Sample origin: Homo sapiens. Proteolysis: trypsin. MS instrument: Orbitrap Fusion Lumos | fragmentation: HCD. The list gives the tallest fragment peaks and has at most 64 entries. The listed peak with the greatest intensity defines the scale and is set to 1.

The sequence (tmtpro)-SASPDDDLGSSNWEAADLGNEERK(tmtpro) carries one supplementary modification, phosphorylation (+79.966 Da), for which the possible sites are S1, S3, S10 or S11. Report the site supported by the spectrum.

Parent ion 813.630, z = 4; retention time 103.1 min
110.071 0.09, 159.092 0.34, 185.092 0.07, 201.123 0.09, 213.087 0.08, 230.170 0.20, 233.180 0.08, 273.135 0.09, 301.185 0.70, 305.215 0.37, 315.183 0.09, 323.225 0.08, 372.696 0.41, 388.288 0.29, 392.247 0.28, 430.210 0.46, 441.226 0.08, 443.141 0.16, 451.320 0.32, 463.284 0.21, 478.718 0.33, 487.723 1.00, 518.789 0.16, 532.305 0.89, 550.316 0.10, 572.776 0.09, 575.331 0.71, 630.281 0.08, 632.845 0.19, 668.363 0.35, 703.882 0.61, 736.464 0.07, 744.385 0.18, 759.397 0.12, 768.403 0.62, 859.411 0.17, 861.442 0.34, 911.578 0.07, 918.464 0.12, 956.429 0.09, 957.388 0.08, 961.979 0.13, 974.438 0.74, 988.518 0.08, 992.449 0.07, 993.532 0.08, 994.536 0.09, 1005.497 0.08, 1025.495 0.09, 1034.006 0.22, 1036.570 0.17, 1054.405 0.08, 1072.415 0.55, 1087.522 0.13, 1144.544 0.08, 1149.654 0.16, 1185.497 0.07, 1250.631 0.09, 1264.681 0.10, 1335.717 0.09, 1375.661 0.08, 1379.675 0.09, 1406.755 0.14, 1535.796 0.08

The signal assigned to b1 at 392.247 and b2 at 463.284 is compatible with S3 and not with S1. What is seen for b6 at 957.388, y16++ at 1034.006 and b7 at 1072.415 fits S3 and does not fit S10. y14++ at 961.979, y16++ at 1034.006 and b7 at 1072.415 will fit S3 but will not fit S11. S3 bears the modification, and the peptide is (tmtpro)-SAS(ph)PDDDLGSSNWEAADLGNEERK(tmtpro).

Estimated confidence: confident, 99%
Labelled peaks: 451.32 y1, 736.46 y3, 1036.57 y6, 518.79 y6++, 1149.65 y7, 575.33 y7++, 1264.68 y8, 632.85 y8++, 1335.72 y9, 668.36 y9++, 1406.76 y10, 703.88 y10++, 1535.80 y11, 768.40 y11++, 861.44 y12++, 918.46 y13++, 961.98 y14++, 1005.50 y15++, 1034.01 y16++, 392.25 b1, 463.28 b2, 630.28 b3, 957.39 b6, 1072.42 b7, 1185.50 b8, 759.40 y11-H2O++, 1025.50 y16-NH3++, 532.31 b3-H3PO4, 744.39 b5-H3PO4, 859.41 b6-H3PO4, 974.44 b7-H3PO4, 1054.41 b7-H2O, 1087.52 b8-H3PO4, 1144.54 b9-H3PO4, 185.09 internal-PD-CO, 213.09 internal-PD, 443.14 internal-PDDD, 159.09 imm(W), 305.22 intact tag